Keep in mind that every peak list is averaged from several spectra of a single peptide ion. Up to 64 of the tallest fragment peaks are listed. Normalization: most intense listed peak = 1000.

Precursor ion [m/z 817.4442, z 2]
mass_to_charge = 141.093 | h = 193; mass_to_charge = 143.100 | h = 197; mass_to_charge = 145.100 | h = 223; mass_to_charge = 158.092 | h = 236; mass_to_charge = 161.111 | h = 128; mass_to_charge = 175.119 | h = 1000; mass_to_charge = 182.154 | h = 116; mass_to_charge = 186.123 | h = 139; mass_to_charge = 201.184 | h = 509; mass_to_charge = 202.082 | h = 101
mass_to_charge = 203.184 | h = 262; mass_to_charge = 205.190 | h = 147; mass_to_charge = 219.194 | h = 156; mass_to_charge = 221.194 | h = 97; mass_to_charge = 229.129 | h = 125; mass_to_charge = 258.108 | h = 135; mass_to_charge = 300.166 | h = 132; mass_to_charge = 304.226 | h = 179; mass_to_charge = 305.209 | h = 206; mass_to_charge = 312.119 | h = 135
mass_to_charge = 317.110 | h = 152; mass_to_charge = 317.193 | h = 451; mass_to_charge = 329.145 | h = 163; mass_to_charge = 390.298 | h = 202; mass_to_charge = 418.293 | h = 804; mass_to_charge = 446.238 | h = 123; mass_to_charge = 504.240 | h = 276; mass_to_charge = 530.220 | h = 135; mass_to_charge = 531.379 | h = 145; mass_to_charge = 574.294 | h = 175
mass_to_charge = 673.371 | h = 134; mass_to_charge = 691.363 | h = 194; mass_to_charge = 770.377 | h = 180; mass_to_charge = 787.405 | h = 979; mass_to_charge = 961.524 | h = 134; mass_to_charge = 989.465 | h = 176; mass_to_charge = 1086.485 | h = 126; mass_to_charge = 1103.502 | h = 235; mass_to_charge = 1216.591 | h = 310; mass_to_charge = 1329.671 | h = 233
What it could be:
1) (itraq8)-IINSDNVQEAAR	firm
Modifications: an iTRAQ 8-plex tag on the N-terminus; Theoretical neutral mass: 1632.8738 Da; Bond coverage: 9 of 11; From protein: Glucose-1-phosphate adenylyltransferase small subunit, chloroplastic (APS1, P55228); Location: 483-494
Ion assignments:
mass_to_charge = 141.093 | h = 193 | id = none; mass_to_charge = 143.100 | h = 197 | id = none; mass_to_charge = 145.100 | h = 223 | id = none; mass_to_charge = 158.092 | h = 236 | id = y(1)-NH3; mass_to_charge = 161.111 | h = 128 | id = none; mass_to_charge = 175.119 | h = 1000 | id = y(1); mass_to_charge = 182.154 | h = 116 | id = none; mass_to_charge = 186.123 | h = 139 | id = none; mass_to_charge = 201.184 | h = 509 | id = none; mass_to_charge = 202.082 | h = 101 | id = internal-NS
mass_to_charge = 203.184 | h = 262 | id = none; mass_to_charge = 205.190 | h = 147 | id = none; mass_to_charge = 219.194 | h = 156 | id = none; mass_to_charge = 221.194 | h = 97 | id = none; mass_to_charge = 229.129 | h = 125 | id = y(2)-NH3; mass_to_charge = 258.108 | h = 135 | id = internal-QE; mass_to_charge = 300.166 | h = 132 | id = y(3)-NH3; mass_to_charge = 304.226 | h = 179 | id = none; mass_to_charge = 305.209 | h = 206 | id = tag ion; mass_to_charge = 312.119 | h = 135 | id = none
mass_to_charge = 317.110 | h = 152 | id = internal-NSD; mass_to_charge = 317.193 | h = 451 | id = y(3); mass_to_charge = 329.145 | h = 163 | id = internal-DNV; mass_to_charge = 390.298 | h = 202 | id = a(1); mass_to_charge = 418.293 | h = 804 | id = b(1); mass_to_charge = 446.238 | h = 123 | id = y(4); mass_to_charge = 504.240 | h = 276 | id = none; mass_to_charge = 530.220 | h = 135 | id = none; mass_to_charge = 531.379 | h = 145 | id = b(2); mass_to_charge = 574.294 | h = 175 | id = y(5)
mass_to_charge = 673.371 | h = 134 | id = none; mass_to_charge = 691.363 | h = 194 | id = none; mass_to_charge = 770.377 | h = 180 | id = y(7)-NH3; mass_to_charge = 787.405 | h = 979 | id = y(7); mass_to_charge = 961.524 | h = 134 | id = b(6); mass_to_charge = 989.465 | h = 176 | id = y(9); mass_to_charge = 1086.485 | h = 126 | id = y(10)-NH3; mass_to_charge = 1103.502 | h = 235 | id = y(10); mass_to_charge = 1216.591 | h = 310 | id = y(11); mass_to_charge = 1329.671 | h = 233 | id = none

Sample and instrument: The origin of the sample is Arabidopsis thaliana. Fragmentation was carried out by HCD.